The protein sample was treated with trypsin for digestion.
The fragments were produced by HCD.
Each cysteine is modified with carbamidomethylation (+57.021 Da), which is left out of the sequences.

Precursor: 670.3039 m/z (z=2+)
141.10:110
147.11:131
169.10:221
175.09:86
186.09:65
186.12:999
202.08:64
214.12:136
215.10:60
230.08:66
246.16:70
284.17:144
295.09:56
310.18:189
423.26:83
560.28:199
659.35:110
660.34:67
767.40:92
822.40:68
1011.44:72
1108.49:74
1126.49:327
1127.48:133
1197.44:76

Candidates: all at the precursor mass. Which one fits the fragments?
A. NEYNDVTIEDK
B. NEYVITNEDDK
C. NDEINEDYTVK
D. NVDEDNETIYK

Option D, NVDEDNETIYK.

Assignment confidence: almost certain
Fragment matches: 147.11 is y1, 310.18 is y2, 423.26 is y3, 767.40 is y6, 1126.49 is y9, 214.12 is b2, 186.12 is a2, 202.08 is internal DN-CO, 215.10 is internal VD, 230.08 is internal DN